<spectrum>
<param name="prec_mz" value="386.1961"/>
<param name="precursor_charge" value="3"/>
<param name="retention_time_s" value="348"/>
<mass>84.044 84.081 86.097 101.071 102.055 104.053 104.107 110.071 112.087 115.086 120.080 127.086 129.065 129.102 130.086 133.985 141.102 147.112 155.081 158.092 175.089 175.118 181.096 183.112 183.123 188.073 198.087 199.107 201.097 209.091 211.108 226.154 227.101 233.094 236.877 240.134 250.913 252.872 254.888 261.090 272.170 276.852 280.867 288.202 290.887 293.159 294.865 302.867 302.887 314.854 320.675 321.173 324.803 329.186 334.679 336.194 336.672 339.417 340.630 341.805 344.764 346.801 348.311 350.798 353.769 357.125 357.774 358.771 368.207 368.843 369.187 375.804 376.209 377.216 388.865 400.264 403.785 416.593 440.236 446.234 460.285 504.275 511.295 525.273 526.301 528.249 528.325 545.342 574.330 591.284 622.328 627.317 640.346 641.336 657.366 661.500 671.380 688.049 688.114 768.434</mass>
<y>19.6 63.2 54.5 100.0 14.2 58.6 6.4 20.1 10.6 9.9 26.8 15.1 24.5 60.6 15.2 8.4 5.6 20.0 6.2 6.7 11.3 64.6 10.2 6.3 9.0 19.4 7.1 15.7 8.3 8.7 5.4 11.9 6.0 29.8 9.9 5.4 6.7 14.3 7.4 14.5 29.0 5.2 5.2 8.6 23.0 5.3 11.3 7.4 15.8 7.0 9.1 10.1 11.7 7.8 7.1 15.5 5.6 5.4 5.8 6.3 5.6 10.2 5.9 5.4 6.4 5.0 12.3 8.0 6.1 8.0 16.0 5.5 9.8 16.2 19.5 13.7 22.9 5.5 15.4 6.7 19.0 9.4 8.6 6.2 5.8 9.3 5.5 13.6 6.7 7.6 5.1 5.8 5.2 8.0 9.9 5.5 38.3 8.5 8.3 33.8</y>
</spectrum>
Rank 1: GAMEPPKGNQK (99%)
Mods: none
Calculated monoisotopic mass: 1155.5706 Da
Precursor mass error: -3.6 ppm
Explained intensity: 36%
Bonds covered: 6 of 10
Protein match: Myomesin-1 (Myom1, Q62234)
Annotated peaks:
mz,ion
147.112,y1
446.234,y4
574.330,y5
671.380,y6
336.194,y6++
768.434,y7
129.065,b2
129.102,y1-H2O
130.086,y1-NH3
376.209,y7-NH3++
440.236,y8-H2O++
101.071,a2
525.273,internal-PKGNQ
622.328,internal-PPKGNQ
84.044,immonium E-H2O
84.081,immonium K-NH3
102.055,immonium E
104.053,immonium M

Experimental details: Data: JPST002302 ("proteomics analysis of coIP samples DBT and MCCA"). The sample comes from Mus musculus. Experimental condition: treatment: anti-DBT antibody pull-down. Protein digestion was performed with trypsin. Fragmentation by HCD; spectra measured on Q Exactive.